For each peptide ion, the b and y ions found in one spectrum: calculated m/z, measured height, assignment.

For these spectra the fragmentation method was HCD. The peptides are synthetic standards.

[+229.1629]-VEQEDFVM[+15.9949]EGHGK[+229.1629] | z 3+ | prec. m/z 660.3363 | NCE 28
285.682 : 62 <y3^2>
314.192 : 29 <y4^2>
329.239 : 11 <b1>
376.276 : 13 <y1>
378.714 : 15 <y5^2>
433.297 : 100 <y2>
452.231 : 26 <y6^2>
458.281 : 11 <b2>
501.766 : 8 <y7^2>
570.356 : 31 <y3>
575.300 : 22 <y8^2>
586.340 : 8 <b3>
627.378 : 43 <y4>
632.813 : 3 <y9^2>
715.382 : 7 <b4>
756.420 : 24 <y5>
761.364 : 5 <y11^2>
773.856 : 11 <b11^2>
802.367 : 3 <b12^2>
825.885 : 2 <y12^2>
830.409 : 49 <b5>
903.456 : 12 <y6>
977.478 : 29 <b6>
1076.546 : 19 <b7>
1223.582 : 2 <b8>
1352.624 : 3 <b9>
1409.646 : 3 <b10>

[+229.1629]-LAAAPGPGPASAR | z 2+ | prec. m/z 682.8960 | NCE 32
175.119 : 22 <y1>
246.156 : 2 <y2>
333.188 : 2 <y3>
343.254 : 41 <b1>
405.217 : 4 <y9^2>
414.291 : 34 <b2>
485.328 : 50 <b3>
501.278 : 4 <y5>
556.366 : 96 <b4>
558.299 : 1 <y6>
653.418 : 2 <b5>
655.352 : 9 <y7>
710.440 : 19 <b6>
712.374 : 7 <y8>
807.493 : 1 <b7>
809.426 : 100 <y9>
864.514 : 14 <b8>
880.464 : 29 <y10>
951.501 : 35 <y11>
1022.538 : 58 <y12>
1032.604 : 5 <b10>
1119.636 : 2 <b11>
1190.673 : 8 <b12>

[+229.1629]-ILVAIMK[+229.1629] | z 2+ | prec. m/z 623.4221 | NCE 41
343.254 : 100 <b1>
376.276 : 50 <y1>
456.338 : 90 <b2>
507.316 : 57 <y2>
555.407 : 57 <b3>
620.400 : 31 <y3>
626.444 : 62 <b4>
691.437 : 46 <y4>
739.528 : 24 <b5>
790.506 : 25 <y5>
870.568 : 5 <b6>
903.590 : 25 <y6>

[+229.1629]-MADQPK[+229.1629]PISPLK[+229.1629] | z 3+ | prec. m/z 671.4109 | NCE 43
361.211 : 30 <b1>
376.276 : 47 <y1>
432.248 : 16 <b2>
489.360 : 8 <y2>
547.275 : 100 <b3>
565.326 : 37 <b6^2>
586.413 : 57 <y3>
613.852 : 3 <b7^2>
620.923 : 3 <y7^2>
669.450 : 10 <y8^2>
670.394 : 6 <b8^2>
673.445 : 39 <y4>
675.333 : 32 <b4>
713.910 : 4 <b9^2>
733.479 : 4 <y9^2>
772.386 : 5 <b5>
786.529 : 6 <y5>
826.511 : 1 <y11^2>
883.581 : 38 <y6>
1129.644 : 2 <b6>
1337.892 : 1 <y8>

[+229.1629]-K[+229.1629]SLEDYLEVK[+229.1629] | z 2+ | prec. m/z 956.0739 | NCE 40
376.276 : 71 <y1>
475.344 : 39 <y2>
516.310 : 34 <b5^2>
587.428 : 43 <b1>
597.842 : 11 <b6^2>
604.387 : 21 <y3>
654.384 : 9 <b7^2>
674.460 : 16 <b2>
717.471 : 10 <y4>
718.906 : 8 <b8^2>
787.544 : 11 <b3>
880.534 : 29 <y5>
916.587 : 23 <b4>
995.561 : 7 <y6>
1031.614 : 100 <b5>
1124.604 : 6 <y7>
1194.677 : 23 <b6>
1237.688 : 3 <y8>
1307.761 : 18 <b7>
1324.720 : 9 <y9>
1436.804 : 25 <b8>
1535.872 : 5 <b9>

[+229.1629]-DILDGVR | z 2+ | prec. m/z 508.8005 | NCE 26
175.119 : 15 <y1>
331.209 : 99 <y3>
345.197 : 8 <b1>
458.281 : 3 <b2>
571.365 : 3 <b3>
672.404 : 6 <y6>
686.392 : 100 <b4>
743.414 : 14 <b5>
842.482 : 15 <b6>

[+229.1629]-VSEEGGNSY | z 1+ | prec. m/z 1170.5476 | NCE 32
269.113 : 3 <y2>
329.239 : 83 <b1>
383.156 : 1 <y3>
416.271 : 42 <b2>
497.199 : 1 <y5>
545.313 : 85 <b3>
626.242 : 3 <y6>
674.356 : 100 <b4>
731.377 : 45 <b5>
788.399 : 42 <b6>
842.316 : 4 <y8>
902.442 : 72 <b7>
989.474 : 40 <b8>

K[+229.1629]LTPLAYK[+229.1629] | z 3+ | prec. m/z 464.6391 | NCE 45
376.276 : 100 <y1>
471.349 : 87 <b2>
539.339 : 66 <y2>
572.397 : 34 <b3>
610.376 : 68 <y3>
723.460 : 20 <y4>
820.513 : 4 <y5>

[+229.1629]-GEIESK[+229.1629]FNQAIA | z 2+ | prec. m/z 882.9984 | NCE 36
287.192 : 5 <b1>
416.234 : 20 <b2>
529.318 : 10 <b3>
551.829 : 12 <b6^2>
625.363 : 10 <b7^2>
658.361 : 18 <b4>
682.385 : 41 <b8^2>
745.393 : 8 <b5>
746.414 : 100 <b9^2>
781.933 : 95 <b10^2>
838.475 : 37 <b11^2>
1020.604 : 3 <y7>
1102.651 : 3 <b6>
1107.636 : 6 <y8>
1236.679 : 6 <y9>
1249.719 : 2 <b7>
1349.763 : 4 <y10>
1363.762 : 4 <b8>
1491.821 : 2 <b9>
1562.858 : 2 <b10>